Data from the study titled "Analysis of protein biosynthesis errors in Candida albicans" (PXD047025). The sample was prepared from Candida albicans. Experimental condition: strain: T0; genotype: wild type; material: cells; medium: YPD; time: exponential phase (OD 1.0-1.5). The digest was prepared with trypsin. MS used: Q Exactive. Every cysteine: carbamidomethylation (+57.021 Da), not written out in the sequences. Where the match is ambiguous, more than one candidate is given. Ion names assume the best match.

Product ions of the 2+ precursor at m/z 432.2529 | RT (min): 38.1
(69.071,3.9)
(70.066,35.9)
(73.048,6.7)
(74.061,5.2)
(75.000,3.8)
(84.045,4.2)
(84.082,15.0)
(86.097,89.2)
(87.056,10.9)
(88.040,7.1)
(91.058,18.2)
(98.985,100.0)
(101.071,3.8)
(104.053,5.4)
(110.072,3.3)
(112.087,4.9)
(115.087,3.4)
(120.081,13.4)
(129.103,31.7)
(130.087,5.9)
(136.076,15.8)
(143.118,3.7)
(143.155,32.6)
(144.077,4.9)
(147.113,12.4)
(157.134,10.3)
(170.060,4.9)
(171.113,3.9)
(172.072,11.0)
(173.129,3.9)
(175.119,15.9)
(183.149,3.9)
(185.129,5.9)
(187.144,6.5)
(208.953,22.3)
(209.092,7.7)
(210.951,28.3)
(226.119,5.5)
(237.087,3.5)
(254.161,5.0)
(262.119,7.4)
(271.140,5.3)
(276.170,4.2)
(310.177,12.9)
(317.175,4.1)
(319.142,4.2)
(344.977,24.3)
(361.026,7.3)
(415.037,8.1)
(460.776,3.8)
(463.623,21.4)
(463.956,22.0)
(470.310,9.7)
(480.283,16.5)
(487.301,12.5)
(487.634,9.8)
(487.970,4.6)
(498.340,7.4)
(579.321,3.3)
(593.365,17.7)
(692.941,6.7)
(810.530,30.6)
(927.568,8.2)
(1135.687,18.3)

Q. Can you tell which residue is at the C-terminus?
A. The residue is lysine (K).

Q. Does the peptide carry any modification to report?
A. No.

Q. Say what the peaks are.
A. 147.11 -> y1 +K; 310.18 -> y2 +Y; 480.28 -> y4 +GL; 593.37 -> y5 +L; 172.07 -> b2 +NG; 271.14 -> b3 +V; 129.10 -> y1-H2O; 130.09 -> y1-NH3; 87.06 -> a1; 144.08 -> a2; 84.08 -> imm(K-NH3); 86.10 -> imm(L/I); 136.08 -> imm(Y)

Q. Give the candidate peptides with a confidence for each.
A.
1. NGVLGLYK (prob. 0.95)

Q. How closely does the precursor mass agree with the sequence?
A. A theoretical m/z of 432.2529 puts the error at 0.0 ppm.